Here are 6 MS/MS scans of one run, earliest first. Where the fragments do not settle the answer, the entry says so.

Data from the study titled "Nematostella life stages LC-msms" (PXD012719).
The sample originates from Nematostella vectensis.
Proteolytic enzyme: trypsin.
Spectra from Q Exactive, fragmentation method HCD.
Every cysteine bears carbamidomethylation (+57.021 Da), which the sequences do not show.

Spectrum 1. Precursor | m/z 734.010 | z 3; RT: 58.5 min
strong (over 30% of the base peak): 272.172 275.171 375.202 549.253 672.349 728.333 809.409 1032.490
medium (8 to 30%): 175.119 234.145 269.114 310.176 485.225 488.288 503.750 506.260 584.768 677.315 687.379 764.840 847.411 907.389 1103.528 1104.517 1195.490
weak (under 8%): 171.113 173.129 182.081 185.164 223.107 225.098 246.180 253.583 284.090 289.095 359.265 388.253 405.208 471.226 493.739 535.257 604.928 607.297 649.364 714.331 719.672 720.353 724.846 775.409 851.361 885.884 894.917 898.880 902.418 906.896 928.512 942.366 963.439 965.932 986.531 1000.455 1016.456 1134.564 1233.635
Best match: unassigned

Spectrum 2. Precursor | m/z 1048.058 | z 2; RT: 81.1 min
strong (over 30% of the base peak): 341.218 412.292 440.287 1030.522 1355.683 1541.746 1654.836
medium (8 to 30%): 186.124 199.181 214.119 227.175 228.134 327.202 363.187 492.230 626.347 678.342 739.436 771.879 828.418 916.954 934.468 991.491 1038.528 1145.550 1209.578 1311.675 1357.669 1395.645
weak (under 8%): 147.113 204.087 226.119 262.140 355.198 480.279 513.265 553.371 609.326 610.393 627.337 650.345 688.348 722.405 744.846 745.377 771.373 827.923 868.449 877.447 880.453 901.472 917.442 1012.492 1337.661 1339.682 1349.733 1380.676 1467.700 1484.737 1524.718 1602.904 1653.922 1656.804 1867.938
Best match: IINVIGEPIDERGPVETDK at M+1 (confidence 99%)
Modified residues: none
Calculated mass: 2093.1004 Da
Peak assignments: 147.113: y1+, 186.124: internal NV-CO, 199.181: a2+, 214.119: internal NV, 227.175: b2+, 228.134: internal IN, 262.140: y2+, 327.202: internal INV, 341.218: b3+, 363.187: y3+, 412.292: a4+, 440.287: b4+, 492.230: y4+, 553.371: b5+, 610.393: b6+, 678.342: y12++, 688.348: y6+, 722.405: b7-NH3+, 739.436: b7+, 745.377: y7+, 771.373: y14++, 771.879: y14++ isotope, 827.923: y15++, 828.418: y15++ isotope, 868.449: y16-H2O++, 877.447: y16++, 901.472: y8+, 934.468: y17++, 1012.492: y9-H2O+, 1030.522: y9+, 1145.550: y10+, 1337.661: y12-H2O+, 1349.733: b12+, 1355.683: y12+, 1467.700: y13-NH3+, 1484.737: y13+, 1524.718: y14-NH3+, 1541.746: y14+, 1602.904: b15+, 1654.836: y15+, 1867.938: y17+

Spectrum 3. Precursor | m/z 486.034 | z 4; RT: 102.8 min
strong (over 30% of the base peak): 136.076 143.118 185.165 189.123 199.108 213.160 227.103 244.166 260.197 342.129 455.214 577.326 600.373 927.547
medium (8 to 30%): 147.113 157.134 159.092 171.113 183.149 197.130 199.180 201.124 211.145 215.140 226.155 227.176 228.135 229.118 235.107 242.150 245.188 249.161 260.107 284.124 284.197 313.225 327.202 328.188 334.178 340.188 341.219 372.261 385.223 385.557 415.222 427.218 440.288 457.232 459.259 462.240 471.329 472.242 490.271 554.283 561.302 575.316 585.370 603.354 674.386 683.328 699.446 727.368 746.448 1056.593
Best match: IGAVVYALPEDLVEVKPK at M+1 (confidence 99%)
Modified residues: none
Calculated mass: 1939.1030 Da
Peak assignments: 136.076: imm Y, 143.118: a2+, 147.113: y1+, 171.113: b2+, 226.155: y2-H2O+, 228.135: internal GAV, 242.150: b3+, 244.166: y2+, 313.225: a4+, 327.202: internal GAVV, 328.188: internal DLV, 334.178: internal VYA, 340.188: internal LPE, 341.219: b4+, 342.129: internal PED, 372.261: y3+, 385.223: y10+++, 385.557: y10+++ isotope, 440.288: b5+, 455.214: internal LPED, 457.232: internal EDLV, 471.329: y4+, 554.283: internal PEDLV, 577.326: y10++, 600.373: y5+, 603.354: b6+, 674.386: b7+, 683.328: internal PEDLVE, 699.446: y6+, 927.547: y8+, 1056.593: y9+

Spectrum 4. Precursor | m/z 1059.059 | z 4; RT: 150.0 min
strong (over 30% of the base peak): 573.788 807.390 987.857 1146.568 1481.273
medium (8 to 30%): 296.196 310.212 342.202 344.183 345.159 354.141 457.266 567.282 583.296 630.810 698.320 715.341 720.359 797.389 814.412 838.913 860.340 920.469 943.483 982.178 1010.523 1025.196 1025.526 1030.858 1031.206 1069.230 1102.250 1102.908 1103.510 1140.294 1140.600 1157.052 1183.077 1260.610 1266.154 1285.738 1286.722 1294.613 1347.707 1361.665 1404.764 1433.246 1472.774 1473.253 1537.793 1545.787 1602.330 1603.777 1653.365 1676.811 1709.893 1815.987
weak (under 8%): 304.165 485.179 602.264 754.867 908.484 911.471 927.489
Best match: VLEQNMVLTIEPGIYFIRPVLEPAFTNPEISHFFNR at M+2 (confidence 99%)
Modified residues: none
Calculated mass: 4230.1976 Da
Peak assignments: 310.212: internal PVL, 342.202: b3+, 344.183: internal TIE, 345.159: internal NMV, 457.266: internal LTIE, 567.282: b5-NH3+, 573.788: y9++, 583.296: y4+, 630.810: y10++, 698.320: b6-NH3+, 715.341: b6+, 720.359: y5+, 754.867: y12++, 797.389: b7-NH3+, 807.390: y6+, 814.412: b7+, 838.913: y14++, 920.469: y7+, 927.489: b8+, 987.857: y25+++, 1010.523: b9-H2O+, 1030.858: y26+++, 1102.250: y28+++, 1146.568: y9+, 1260.610: y10+, 1266.154: y21++, 1347.707: y22++, 1361.665: y11+, 1472.774: y25-NH3++, 1481.273: y25++, 1545.787: y26++, 1602.330: y27++, 1676.811: y14+, 1815.987: b32-H2O++

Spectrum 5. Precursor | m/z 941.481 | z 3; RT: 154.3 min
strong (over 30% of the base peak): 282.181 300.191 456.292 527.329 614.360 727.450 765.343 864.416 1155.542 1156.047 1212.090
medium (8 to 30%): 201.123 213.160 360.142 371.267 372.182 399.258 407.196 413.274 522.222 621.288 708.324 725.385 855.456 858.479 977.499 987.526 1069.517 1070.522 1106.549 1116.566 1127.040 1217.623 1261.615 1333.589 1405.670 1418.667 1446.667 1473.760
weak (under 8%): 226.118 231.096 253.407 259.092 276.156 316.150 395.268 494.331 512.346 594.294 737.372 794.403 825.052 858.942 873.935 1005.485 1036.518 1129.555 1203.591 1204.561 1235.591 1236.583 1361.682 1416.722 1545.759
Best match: VSIVLGDEVFREELEEIVGSVDMEK at M+1 (confidence 99%)
Modified residues: none
Calculated mass: 2820.4103 Da
Peak assignments: 201.123: internal SI, 213.160: internal IV, 231.096: internal EE-CO, 259.092: internal EE, 276.156: y2+, 282.181: b3-H2O+, 300.191: b3+, 371.267: a4+, 399.258: b4+, 407.196: y3+, 413.274: internal SIVL, 494.331: b5-H2O+, 512.346: b5+, 522.222: y4+, 621.288: y5+, 708.324: y6+, 737.372: b13++, 765.343: y7+, 864.416: y8+, 977.499: y9+, 1069.517: y18++, 1106.549: y10+, 1127.040: y19++, 1155.542: y20++, 1156.047: y20++ isotope, 1203.591: y21-NH3++, 1212.090: y21++, 1235.591: y11+, 1261.615: y22++, 1361.682: y24++, 1473.760: b13+

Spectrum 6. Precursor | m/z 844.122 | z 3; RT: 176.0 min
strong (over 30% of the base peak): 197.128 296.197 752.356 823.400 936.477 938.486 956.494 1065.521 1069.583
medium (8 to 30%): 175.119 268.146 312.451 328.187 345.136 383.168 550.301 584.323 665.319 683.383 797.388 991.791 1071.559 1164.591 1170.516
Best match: QIIEELTELPVVVELASDFLDR at M+2 (confidence 90%)
Modified residues: none
Calculated mass: 2527.3421 Da
Peak assignments: 175.119: y1+, 197.128: internal PV, 296.197: internal PVV, 328.187: internal VVE, 550.301: y4+, 665.319: y5+, 752.356: y6+, 823.400: y7+, 936.477: y8+, 938.486: b8-H2O+, 956.494: b8+, 1065.521: y9+, 1069.583: b9+, 1164.591: y10+